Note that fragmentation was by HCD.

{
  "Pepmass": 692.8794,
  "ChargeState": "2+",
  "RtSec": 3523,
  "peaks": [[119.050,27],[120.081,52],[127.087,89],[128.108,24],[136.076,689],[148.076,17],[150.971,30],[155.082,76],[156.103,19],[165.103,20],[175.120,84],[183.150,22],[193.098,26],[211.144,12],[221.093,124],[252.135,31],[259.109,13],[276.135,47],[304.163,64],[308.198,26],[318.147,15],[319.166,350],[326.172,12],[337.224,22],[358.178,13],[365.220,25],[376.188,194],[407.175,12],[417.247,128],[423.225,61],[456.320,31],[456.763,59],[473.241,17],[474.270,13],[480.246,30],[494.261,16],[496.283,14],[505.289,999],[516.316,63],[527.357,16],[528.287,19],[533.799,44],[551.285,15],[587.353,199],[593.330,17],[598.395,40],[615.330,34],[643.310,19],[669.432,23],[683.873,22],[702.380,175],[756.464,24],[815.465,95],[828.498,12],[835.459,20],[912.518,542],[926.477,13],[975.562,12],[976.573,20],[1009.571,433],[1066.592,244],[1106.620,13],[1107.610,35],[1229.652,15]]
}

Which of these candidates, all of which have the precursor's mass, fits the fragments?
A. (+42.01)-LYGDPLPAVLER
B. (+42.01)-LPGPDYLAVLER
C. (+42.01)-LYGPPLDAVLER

Option C, (+42.01)-LYGPPLDAVLER.

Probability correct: 99%
What each peak is:
  175.120 y1
  304.163 y2
  417.247 y3
  516.316 y4
  587.353 y5
  702.380 y6
  815.465 y7
  912.518 y8
  456.763 y8^2
  1009.571 y9
  505.289 y9^2
  1066.592 y10
  533.799 y10^2
  1229.652 y11
  615.330 y11^2
  156.103 b1
  319.166 b2
  376.188 b3
  473.241 b4
  496.283 y9-H2O^2
  358.178 b3-H2O
  128.108 a1
  683.873 parent-H2O^2
  127.087 internal GP-CO
  155.082 internal GP
  183.150 internal PL-CO
  193.098 internal YG-CO
  211.144 internal PL
  221.093 internal YG
  252.135 internal GPP
  308.198 internal PPL
  318.147 internal YGP
  326.172 internal PLD
  365.220 internal GPPL
  423.225 internal PPLD
  494.261 internal PPLDA
  593.330 internal PPLDAV
  136.076 immonium Y